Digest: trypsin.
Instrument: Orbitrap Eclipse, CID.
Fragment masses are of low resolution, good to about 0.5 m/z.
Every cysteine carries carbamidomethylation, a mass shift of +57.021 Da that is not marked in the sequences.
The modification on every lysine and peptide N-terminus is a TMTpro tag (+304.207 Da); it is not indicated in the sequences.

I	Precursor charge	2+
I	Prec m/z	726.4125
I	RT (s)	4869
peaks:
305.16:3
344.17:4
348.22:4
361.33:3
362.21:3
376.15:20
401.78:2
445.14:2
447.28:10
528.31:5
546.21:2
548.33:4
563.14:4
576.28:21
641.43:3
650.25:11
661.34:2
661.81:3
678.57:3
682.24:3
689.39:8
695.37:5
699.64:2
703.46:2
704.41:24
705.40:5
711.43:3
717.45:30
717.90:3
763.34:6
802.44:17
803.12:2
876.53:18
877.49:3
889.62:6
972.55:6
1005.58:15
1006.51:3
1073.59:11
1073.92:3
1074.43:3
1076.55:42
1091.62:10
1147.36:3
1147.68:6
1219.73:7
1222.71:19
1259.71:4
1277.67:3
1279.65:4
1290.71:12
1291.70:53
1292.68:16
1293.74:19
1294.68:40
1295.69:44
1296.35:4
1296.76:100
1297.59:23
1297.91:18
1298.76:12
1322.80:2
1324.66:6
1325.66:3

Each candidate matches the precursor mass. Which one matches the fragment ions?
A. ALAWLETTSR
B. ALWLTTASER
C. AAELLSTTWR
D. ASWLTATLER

The answer is C, AAELLSTTWR. Matches (b and y ions) = 3 for A, 5 for B, 15 for C and 5 for D.

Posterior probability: 0.99
Annotation: 344.17 is y2-NH3 | 348.22 is a1 | 361.33 is y2 | 376.15 is b1 | 445.14 is y3-NH3 | 447.28 is b2 | 546.21 is y4-NH3 | 548.33 is a3 | 563.14 is y4 | 576.28 is b3 | 650.25 is y5 | 661.34 is a4 | 689.39 is b4 | 717.45 is prec-H2O^2 | 763.34 is y6 | 802.44 is b5 | 876.53 is y7 | 877.49 is y7 isotope | 889.62 is b6 | 972.55 is b7-H2O | 1005.58 is y8 | 1006.51 is y8 isotope | 1073.59 is b8-H2O | 1076.55 is y9 | 1091.62 is b8 | 1259.71 is b9-H2O | 1277.67 is b9